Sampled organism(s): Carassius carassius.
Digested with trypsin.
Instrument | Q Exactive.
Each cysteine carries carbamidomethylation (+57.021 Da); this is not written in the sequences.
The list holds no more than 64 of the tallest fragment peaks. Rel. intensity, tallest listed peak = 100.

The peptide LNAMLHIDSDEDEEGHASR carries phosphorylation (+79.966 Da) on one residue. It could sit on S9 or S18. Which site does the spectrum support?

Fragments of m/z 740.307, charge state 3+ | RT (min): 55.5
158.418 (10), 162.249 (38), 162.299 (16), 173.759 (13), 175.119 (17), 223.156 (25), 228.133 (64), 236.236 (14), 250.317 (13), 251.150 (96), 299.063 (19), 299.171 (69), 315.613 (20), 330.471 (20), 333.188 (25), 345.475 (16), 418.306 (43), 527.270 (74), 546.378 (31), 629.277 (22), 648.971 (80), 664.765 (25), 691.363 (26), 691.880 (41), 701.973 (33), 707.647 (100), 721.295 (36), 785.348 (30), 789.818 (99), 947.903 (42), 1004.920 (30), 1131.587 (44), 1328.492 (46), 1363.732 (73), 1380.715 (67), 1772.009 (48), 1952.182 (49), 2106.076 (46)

Ion(s) y3 at 333.188, y5 at 527.270 and y7 at 785.348: match for S9, no match for S18. LNAMLHIDS[Phospho]DEDEEGHASR, with S9 as the site.

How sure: almost certain
Peak identities: 175.119 y1, 228.133 b2, 299.171 b3, 333.188 y3, 527.270 y5, 664.765 y12-H3PO4 2+, 707.647 precursor-H3PO4 3+, 721.295 y13-H3PO4 2+, 785.348 y7, 789.818 y14-H3PO4 2+, 1328.492 y12-H3PO4